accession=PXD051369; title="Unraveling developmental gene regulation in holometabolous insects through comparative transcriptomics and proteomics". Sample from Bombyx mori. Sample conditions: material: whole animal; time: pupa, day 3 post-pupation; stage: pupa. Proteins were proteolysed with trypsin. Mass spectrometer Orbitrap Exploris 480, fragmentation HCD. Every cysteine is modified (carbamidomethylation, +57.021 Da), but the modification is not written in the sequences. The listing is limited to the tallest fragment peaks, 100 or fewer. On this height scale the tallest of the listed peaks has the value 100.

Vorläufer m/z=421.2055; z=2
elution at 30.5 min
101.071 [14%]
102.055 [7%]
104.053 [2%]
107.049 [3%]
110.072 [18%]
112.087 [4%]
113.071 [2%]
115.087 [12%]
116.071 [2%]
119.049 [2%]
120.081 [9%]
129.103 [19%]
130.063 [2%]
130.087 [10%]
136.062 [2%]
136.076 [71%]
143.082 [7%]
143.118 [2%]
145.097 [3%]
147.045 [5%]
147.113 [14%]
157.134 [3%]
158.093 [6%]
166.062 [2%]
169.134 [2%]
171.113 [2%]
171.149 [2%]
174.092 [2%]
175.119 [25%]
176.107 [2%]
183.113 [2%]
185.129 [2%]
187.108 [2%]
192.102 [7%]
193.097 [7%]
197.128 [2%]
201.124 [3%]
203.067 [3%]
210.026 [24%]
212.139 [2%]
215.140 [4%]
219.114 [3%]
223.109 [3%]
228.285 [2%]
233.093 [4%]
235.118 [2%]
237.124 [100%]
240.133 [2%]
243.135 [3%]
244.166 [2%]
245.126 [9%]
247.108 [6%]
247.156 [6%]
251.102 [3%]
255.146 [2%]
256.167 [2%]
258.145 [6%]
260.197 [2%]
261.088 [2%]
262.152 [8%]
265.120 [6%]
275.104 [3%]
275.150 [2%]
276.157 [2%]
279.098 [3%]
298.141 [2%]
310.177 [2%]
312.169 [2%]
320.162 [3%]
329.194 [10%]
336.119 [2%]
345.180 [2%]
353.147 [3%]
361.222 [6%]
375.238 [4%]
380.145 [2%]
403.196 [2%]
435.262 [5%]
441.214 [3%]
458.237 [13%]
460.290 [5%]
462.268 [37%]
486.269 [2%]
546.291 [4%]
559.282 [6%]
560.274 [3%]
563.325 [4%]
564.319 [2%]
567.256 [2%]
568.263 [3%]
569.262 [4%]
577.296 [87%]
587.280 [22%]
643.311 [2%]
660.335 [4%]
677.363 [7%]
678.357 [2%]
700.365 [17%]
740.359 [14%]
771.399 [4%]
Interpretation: TYDSISR
How sure: 99%
Formula: C35H56N10O14; Error: -1.5 ppm; Intensity explained: 51%; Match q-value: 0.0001; Species: Bombyx mori; Precursor neutral mass: 840.396 Da
What each peak is:
112.087,imm. R-NH3
136.076,imm. Y
158.093,y1-NH3
175.119,y1
183.113,internal-SI-H2O
201.124,internal-SI
203.067,internal-DS
237.124,a2
245.126,y2-NH3
247.108,b2-H2O
251.102,internal-YD-CO
262.152,y2
265.120,b2
279.098,internal-YD
375.238,y3
380.145,b3
462.268,y4
559.282,y5-H2O
560.274,y5-NH3
577.296,y5
740.359,y6